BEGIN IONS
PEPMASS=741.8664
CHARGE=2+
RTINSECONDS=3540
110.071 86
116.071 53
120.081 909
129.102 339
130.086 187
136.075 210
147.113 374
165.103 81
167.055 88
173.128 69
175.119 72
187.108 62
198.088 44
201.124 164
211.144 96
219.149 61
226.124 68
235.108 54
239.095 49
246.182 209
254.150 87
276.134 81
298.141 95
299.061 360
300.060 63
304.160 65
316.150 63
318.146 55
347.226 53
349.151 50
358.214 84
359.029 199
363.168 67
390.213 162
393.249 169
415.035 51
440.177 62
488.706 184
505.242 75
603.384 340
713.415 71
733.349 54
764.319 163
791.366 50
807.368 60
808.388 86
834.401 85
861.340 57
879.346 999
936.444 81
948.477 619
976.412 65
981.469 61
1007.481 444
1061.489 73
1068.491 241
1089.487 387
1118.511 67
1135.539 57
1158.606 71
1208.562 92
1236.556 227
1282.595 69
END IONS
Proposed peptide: ISFQAQQDMSSIK - medium, 65%; else ISFQAQQDMSSLK - very low, 30%
Neutral mass: 1481.718 Da
Interpreted peaks (first sequence): 120.081 is immonium F; 129.102 is y1-H2O; 130.086 is y1-NH3; 147.113 is y1; 173.128 is a2; 201.124 is b2; 347.226 is y3; 363.168 is internal SFQ; 733.349 is precursor-NH3++; 791.366 is y7-NH3; 808.388 is y7; 936.444 is y8; 1007.481 is y9; 1118.511 is b10-H2O; 1135.539 is y10; 1282.595 is y11
Looks chimeric with: RFESEDDPLFVK (2+, m/z 741.37): 246.182 is y2; 393.249 is y3; 603.384 is y5; 764.319 is b6; 879.346 is b7; 1089.487 is b9; 1236.556 is b10

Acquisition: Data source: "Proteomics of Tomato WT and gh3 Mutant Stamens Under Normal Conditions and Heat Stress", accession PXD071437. Species sampled: Solanum lycopersicum. Proteomes of tomato Micro-Tom wild type and gh3 mutant stamens are compared. Stamens from 10 mm buds were sampled under normal conditions and after 5 days of heat stress. The design tests genotype and heat effects. Recorded for this sample: strain: Micro-Tom; material: stamens from 10 mm floral buds. Digested with trypsin. For these measurements the instrument was Q Exactive.